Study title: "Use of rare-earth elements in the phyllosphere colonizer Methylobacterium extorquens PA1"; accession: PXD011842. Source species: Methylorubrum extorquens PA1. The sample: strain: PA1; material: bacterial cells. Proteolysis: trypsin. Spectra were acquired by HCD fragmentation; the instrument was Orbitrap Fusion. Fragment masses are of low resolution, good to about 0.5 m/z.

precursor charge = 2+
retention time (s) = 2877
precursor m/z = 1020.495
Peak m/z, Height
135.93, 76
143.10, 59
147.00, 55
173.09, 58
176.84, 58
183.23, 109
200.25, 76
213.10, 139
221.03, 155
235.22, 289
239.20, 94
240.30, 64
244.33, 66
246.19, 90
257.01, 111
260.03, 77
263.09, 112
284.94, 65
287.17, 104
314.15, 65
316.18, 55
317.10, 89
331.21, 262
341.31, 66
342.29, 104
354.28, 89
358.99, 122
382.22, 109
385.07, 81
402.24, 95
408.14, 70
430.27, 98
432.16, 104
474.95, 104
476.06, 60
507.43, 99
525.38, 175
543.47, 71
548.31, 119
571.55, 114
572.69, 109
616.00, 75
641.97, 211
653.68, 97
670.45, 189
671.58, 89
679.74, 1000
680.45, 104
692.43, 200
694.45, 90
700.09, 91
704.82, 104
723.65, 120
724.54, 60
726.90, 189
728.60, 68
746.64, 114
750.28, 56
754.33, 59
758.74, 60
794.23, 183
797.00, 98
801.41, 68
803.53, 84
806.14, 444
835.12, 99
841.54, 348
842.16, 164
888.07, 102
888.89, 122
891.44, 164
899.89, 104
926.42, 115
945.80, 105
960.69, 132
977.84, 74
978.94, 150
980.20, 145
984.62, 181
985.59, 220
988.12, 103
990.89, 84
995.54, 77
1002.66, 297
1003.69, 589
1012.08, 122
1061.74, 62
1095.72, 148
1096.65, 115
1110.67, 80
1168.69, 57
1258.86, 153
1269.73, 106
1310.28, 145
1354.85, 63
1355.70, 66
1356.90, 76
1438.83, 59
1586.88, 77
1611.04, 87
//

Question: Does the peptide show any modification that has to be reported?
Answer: No, nothing to report.

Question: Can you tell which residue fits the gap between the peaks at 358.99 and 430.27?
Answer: The observed gap, 71.28, agrees with the residue mass of alanine (A), 71.04.

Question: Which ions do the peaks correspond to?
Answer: 147.00 y1+, 244.33 y2+, 571.55 y5+, 670.45 y6+, 1168.69 y10+, 1269.73 y11+, 700.09 y12++, 806.14 y14++, 841.54 y15++, 260.03 b3+, 358.99 b4+, 430.27 b5+, 382.22 y3-H2O+, 341.31 b4-H2O+, 754.33 b8-NH3+, 331.21 a4+, 402.24 a5+, 135.93 Y immonium, 671.58 y6+ isotope

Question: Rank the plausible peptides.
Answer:
1) AGMVAPDETTYAYVNGRPK, confident

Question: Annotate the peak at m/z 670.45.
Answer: For m/z 670.45, the assignment is y6+: the last 6 residues (VNGRPK), charge 1+.

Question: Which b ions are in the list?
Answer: b3, b4 and b5.

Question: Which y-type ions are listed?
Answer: y1, y2, y5, y6, y10, y11, y12, y14 and y15.

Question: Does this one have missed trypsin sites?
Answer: No, none.